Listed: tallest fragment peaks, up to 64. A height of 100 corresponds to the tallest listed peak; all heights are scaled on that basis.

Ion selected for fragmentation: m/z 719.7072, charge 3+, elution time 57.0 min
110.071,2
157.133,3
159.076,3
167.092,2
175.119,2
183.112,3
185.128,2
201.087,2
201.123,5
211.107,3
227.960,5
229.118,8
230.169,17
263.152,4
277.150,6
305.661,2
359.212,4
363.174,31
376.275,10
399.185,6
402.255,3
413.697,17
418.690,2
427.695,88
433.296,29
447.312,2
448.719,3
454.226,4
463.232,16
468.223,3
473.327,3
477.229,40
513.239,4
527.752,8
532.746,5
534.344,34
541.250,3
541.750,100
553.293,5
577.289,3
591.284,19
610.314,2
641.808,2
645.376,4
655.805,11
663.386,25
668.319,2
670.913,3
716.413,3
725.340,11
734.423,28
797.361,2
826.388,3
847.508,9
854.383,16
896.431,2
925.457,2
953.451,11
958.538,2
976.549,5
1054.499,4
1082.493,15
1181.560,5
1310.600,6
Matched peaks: 376.275 is y1 +K[TMT6plex] | 433.296 is y2 +G | 534.344 is y3 +T | 663.386 is y4 +E | 734.423 is y5 +A | 847.508 is y6 +L | 976.549 is y7 +E | 359.212 is b1 +[TMT6plex]-E | 553.293 is b2 +H[Carbamidomethyl] | 277.150 is b2^2 | 610.314 is b3 +G | 305.661 is b3^2 | 725.340 is b4 +D | 363.174 is b4^2 | 854.383 is b5 +E | 427.695 is b5^2 | 953.451 is b6 +V | 477.229 is b6^2 | 1082.493 is b7 +E | 541.750 is b7^2 | 1181.560 is b8 +V | 591.284 is b8^2 | 1310.600 is b9 +E | 655.805 is b9^2 | 645.376 is y4-H2O | 716.413 is y5-H2O | 958.538 is y7-H2O | 418.690 is b5-H2O^2 | 468.223 is b6-H2O^2 | 532.746 is b7-H2O^2 | 826.388 is a5 | 925.457 is a6 | 1054.499 is a7 | 157.133 is internal LA-CO | 159.076 is internal TG | 185.128 is internal LA | 201.087 is internal AE | 201.123 is internal EV-CO | 211.107 is internal EV-H2O | 229.118 is internal EV | 110.071 is imm. H | 230.169 is tag ion
ID: [TMT6plex]-EH[Carbamidomethyl]GDEVEVELAETGK[TMT6plex]
Estimated confidence: 0.90
Monoisotopic mass: 2156.1003 Da; Precursor mass error: -0.2 ppm; Intensity explained: 86%; Backbone bonds with an ion: 14 of 14

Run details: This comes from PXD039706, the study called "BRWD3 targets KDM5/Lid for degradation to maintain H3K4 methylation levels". This sample is of Drosophila melanogaster origin. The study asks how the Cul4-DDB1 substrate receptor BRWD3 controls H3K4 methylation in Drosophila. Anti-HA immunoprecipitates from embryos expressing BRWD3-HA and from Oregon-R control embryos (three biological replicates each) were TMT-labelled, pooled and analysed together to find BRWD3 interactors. Conditions of this sample: material: embryos; time: 18-24 h after egg laying; extract: anti-HA immunoprecipitation; mixed conditions: BRWD3-HA IP and Oregon-R control IP, 3 replicates each. Peptides were produced with trypsin as the protease. MS2 spectra: HCD, acquired on Orbitrap Fusion.